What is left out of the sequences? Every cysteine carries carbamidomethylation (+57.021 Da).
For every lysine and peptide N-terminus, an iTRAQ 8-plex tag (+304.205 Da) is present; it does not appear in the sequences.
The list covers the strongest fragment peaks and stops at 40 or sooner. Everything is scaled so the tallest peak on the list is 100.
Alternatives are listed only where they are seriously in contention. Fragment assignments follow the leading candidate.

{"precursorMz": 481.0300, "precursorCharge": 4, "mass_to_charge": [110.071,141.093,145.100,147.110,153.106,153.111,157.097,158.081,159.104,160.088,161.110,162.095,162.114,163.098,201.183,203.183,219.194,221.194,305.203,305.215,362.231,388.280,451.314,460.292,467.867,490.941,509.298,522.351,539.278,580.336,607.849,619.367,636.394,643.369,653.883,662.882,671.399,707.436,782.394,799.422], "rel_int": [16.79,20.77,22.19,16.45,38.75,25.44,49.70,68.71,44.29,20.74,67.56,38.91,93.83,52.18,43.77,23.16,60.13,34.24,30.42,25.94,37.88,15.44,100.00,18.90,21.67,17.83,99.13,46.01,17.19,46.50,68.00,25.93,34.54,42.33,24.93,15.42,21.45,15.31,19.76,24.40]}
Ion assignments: 305.215 = tag ion, 362.231 = b1, 451.314 = y1, 509.298 = b2, 522.351 = y2, 580.336 = b3, 607.849 = b6(2+), 619.367 = y3-NH3, 636.394 = y3, 643.369 = b7(2+), 662.882 = y7-NH3(2+), 671.399 = y7(2+), 707.436 = y4, 782.394 = b5
Candidates:
1) GFASDKANAK: 0.99
Modifications: only the fixed ones
Molecular formula: C64[13C]21H141N22[15N]3O24
Calculated mass: 1920.1197 Da
Precursor neutral mass: 1920.091 Da
Order taken from the database: S4-D5

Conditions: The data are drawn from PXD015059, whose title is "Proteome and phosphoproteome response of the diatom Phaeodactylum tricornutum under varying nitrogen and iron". Sample: Phaeodactylum tricornutum. The mass spectrometer used for acquisition was LTQ Orbitrap Velos.